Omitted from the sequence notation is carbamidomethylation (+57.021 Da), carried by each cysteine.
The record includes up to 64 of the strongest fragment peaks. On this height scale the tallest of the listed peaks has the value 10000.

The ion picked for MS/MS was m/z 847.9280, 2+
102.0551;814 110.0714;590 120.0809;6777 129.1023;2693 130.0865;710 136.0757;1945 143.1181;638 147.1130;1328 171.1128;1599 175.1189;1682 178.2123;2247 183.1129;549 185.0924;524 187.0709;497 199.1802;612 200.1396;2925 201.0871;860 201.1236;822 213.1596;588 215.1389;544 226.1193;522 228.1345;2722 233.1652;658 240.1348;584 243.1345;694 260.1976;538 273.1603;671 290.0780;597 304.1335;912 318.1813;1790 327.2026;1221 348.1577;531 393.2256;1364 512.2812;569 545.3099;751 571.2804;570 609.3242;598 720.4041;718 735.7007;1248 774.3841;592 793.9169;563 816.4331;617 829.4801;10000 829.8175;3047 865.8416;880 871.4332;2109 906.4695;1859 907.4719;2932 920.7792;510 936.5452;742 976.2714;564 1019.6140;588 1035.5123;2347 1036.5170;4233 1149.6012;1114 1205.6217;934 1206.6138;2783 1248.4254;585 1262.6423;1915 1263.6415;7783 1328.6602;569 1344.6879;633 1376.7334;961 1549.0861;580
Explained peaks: no ion series assigned
Proposed peptide: unknown

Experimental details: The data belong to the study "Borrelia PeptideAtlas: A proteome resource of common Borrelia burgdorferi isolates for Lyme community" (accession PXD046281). Species: Borreliella burgdorferi. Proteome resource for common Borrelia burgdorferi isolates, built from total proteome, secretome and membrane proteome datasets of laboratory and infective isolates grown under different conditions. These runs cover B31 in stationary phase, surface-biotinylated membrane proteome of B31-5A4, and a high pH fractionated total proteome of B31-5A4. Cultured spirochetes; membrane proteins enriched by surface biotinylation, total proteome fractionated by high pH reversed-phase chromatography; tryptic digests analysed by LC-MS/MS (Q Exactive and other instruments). Sample conditions: run type: fraction series; strain: B31-5A4; extract: total proteome, high pH reversed-phase fractionation; fraction: fraction 9.